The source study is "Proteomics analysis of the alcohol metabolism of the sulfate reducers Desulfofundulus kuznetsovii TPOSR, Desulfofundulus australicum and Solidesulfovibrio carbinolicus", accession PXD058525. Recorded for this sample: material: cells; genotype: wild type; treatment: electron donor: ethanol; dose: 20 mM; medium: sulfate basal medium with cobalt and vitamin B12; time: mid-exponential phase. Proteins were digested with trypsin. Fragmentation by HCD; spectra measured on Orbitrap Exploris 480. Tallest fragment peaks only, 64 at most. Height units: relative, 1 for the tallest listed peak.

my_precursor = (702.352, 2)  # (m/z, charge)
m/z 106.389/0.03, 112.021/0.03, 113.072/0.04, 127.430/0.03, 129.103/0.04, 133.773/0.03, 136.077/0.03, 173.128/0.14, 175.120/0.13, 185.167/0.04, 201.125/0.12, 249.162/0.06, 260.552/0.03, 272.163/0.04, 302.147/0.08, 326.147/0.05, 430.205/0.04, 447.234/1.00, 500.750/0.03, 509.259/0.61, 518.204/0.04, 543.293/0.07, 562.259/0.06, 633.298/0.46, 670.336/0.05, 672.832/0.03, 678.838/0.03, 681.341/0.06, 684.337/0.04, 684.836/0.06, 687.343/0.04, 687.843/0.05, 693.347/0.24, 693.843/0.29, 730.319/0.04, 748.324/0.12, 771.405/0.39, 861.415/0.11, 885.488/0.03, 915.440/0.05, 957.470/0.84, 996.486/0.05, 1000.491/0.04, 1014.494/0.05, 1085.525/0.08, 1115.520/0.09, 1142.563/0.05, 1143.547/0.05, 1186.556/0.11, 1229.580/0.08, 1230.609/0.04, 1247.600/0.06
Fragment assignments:
175.12	y1 +R
447.23	y5
562.26	y6 +D
633.30	y7 +A
748.32	y8 +D
861.42	y9 +L
509.26	y10^2 +R
201.13	b2 +SL
272.16	b3 +A
543.29	b5 +DR
771.41	b7 +LD
957.47	b9 +AD
1014.49	b10 +G
1085.53	b11 +A
1142.56	b12 +G
1229.58	b13 +S
302.15	y3-NH3
430.21	y5-NH3
730.32	y8-H2O
1000.49	y10-NH3
500.75	y10-NH3^2
1115.52	y11-NH3
1186.56	y12-NH3
996.49	b10-H2O
173.13	a2
693.35	p-H2O^2
693.84	p-NH3^2
Best candidate: SLADRLDADGAGSR
Confidence in the match: near certain
Calculated monoisotopic mass: 1402.6801 Da; Share of listed intensity explained: 84%; Bonds covered: 12 of 13; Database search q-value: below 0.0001; Protein: Uncharacterized protein (C3Y92_18380, A0A4P6HP86); Neutral mass: 1402.689 Da